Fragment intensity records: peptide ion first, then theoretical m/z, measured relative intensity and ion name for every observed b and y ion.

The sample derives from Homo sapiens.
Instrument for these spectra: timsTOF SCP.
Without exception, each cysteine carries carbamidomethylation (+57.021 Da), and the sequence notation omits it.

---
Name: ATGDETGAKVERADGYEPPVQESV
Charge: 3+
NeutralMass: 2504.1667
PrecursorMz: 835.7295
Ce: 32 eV
productMz: [334.161, 345.140, 462.219, 474.183, 561.288, 575.231, 632.252, 643.820, 658.341, 701.334, 703.289, 723.847, 755.393, 811.376, 831.384, 837.902, 875.898, 884.436, 924.424, 965.979, 972.950, 1016.503, 1022.485, 1081.024, 1086.514, 1151.035, 1167.048, 1194.551]
y: [26.4, 17.2, 29.4, 21.7, 11.5, 24.5, 20.3, 2.0, 21.9, 15.3, 12.7, 19.8, 70.6, 4.7, 22.7, 23.9, 100.0, 7.8, 24.5, 20.3, 12.1, 18.8, 16.8, 18.8, 23.9, 14.7, 19.2, 18.4]
assignment: ["y3", "b4", "y4", "b5", "y5", "b6", "b7", "b13^2", "y6", "b14^2", "b8", "y13^2", "y7", "b16^2", "b9", "y15^2", "b17^2", "y8", "b18^2", "y18^2", "b19^2", "y19^2", "b20^2", "y20^2", "b21^2", "b22^2", "y22^2", "b23^2"]

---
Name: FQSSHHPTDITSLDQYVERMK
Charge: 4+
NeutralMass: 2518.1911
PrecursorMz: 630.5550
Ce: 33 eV
productMz: [276.134, 282.152, 363.166, 434.254, 450.198, 534.761, 563.297, 587.257, 591.303, 626.291, 634.819, 662.365, 669.807, 685.343, 724.316, 741.885, 783.863, 825.429, 898.448, 953.487, 966.978, 1068.514, 1181.598]
y: [57.2, 55.8, 19.1, 4.2, 34.0, 55.4, 36.7, 27.0, 50.2, 48.4, 83.3, 100.0, 40.5, 54.9, 21.4, 24.6, 47.0, 41.9, 85.6, 41.9, 41.4, 8.4, 4.2]
assignment: ["b2", "y4^2", "b3", "y3", "b4", "y8^2", "y4", "b5", "y9^2", "b11^2", "y10^2", "y5", "b12^2", "y11^2", "b6", "y12^2", "b14^2", "y6", "y15^2", "y7", "y16^2", "y8", "y9"]

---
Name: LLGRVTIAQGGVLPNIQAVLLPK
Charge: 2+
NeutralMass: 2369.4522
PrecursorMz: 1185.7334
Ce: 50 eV
productMz: [244.166, 357.250, 539.366, 824.535, 1066.637, 1092.678, 1278.789]
y: [28.3, 85.9, 100.0, 55.4, 62.0, 93.5, 29.3]
assignment: ["y2", "y3", "b5", "b8", "b11", "y10", "b13"]

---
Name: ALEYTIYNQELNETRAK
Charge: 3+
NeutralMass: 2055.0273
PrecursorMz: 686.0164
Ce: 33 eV
productMz: [314.171, 475.299, 477.234, 480.759, 544.788, 578.282, 601.810, 604.341, 683.341, 718.384, 739.884, 790.407, 831.468, 871.939, 936.460, 960.511, 993.002, 1202.612]
y: [53.3, 43.5, 50.0, 51.6, 38.6, 30.4, 50.5, 82.6, 31.5, 51.1, 58.7, 100.0, 46.2, 58.7, 51.6, 13.6, 66.3, 42.4]
assignment: ["b3", "y4", "b4", "y8^2", "y9^2", "b5", "y10^2", "y5", "y11^2", "y6", "y12^2", "y13^2", "y7", "y14^2", "y15^2", "y8", "y16^2", "y10"]

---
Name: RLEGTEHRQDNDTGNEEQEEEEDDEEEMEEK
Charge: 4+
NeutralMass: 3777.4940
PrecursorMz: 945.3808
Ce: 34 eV
productMz: [276.155, 405.198, 536.238, 611.800, 641.735, 665.281, 706.256, 726.335, 770.778, 794.324, 823.406, 862.391, 899.328, 923.366, 926.912, 991.433, 1038.393, 1153.420, 1184.505, 1249.026, 1282.463, 1411.505, 1540.548]
y: [74.1, 90.7, 68.5, 59.3, 35.8, 58.0, 45.1, 37.6, 56.8, 45.7, 50.0, 70.4, 100.0, 49.4, 40.7, 53.1, 29.6, 23.5, 34.0, 67.9, 22.8, 80.9, 15.4]
assignment: ["y2", "y3", "y4", "b10^2", "y10^2", "y5", "y11^2", "b12^2", "y12^2", "y6", "b7", "b15^2", "y14^2", "y7", "b16^2", "b17^2", "y8", "y9", "b20^2", "b21^2", "y10", "y11", "y12"]

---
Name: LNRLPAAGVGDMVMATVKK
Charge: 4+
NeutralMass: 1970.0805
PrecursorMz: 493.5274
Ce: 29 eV
productMz: [275.208, 333.208, 339.204, 374.276, 384.235, 388.739, 446.772, 454.259, 475.324, 497.319, 532.796, 540.283, 546.361, 594.372, 598.316, 618.328, 665.409, 677.401, 689.365, 736.446, 776.470, 793.468, 907.510, 1022.537, 1064.585, 1079.559]
y: [41.8, 44.3, 55.3, 39.7, 100.0, 36.9, 82.0, 16.0, 48.8, 37.3, 38.5, 27.5, 99.2, 30.7, 52.9, 26.6, 40.6, 50.0, 43.4, 32.4, 25.4, 54.9, 18.4, 27.9, 10.2, 21.7]
assignment: ["y2", "b6^2", "y6^2", "y3", "b3", "y7^2", "b9^2", "y8^2", "y4", "b4", "b11^2", "y10^2", "y5", "b5", "b12^2", "y12^2", "b6", "y6", "y14^2", "b7", "y7", "b8", "y8", "y9", "b11", "y10"]

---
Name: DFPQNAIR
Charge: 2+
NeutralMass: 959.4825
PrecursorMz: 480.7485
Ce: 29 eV
productMz: [288.203, 359.240, 473.283, 488.214, 601.342, 698.394]
y: [28.3, 27.3, 51.6, 20.3, 48.1, 100.0]
assignment: ["y2", "y3", "y4", "b4", "y5", "y6"]

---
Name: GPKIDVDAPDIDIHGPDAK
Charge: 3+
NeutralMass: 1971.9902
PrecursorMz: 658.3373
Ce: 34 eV
productMz: [283.176, 312.659, 369.201, 396.261, 398.714, 430.230, 483.256, 487.251, 511.287, 540.770, 589.296, 610.356, 618.809, 624.310, 624.815, 682.328, 725.383, 737.394, 743.880, 789.376, 796.420, 845.918, 852.421, 878.431, 909.965, 965.505, 1008.500, 1080.532, 1121.584, 1177.585, 1236.611, 1363.649]
y: [86.5, 93.6, 72.9, 61.3, 75.5, 32.9, 75.5, 76.8, 67.7, 67.1, 74.2, 44.5, 85.8, 100.0, 65.2, 67.1, 39.4, 67.1, 54.8, 39.4, 59.4, 63.9, 41.9, 26.4, 92.9, 40.6, 41.9, 40.0, 33.5, 27.7, 31.0, 32.9]
assignment: ["b3", "y6^2", "y7^2", "b4", "b8^2", "y4", "y9^2", "y5", "b5", "y10^2", "y11^2", "b6", "b12^2", "y6", "y12^2", "y13^2", "b7", "y7", "b14^2", "y15^2", "b8", "y16^2", "y8", "b17^2", "y17^2", "y9", "b10", "y10", "b11", "y11", "b12", "y13"]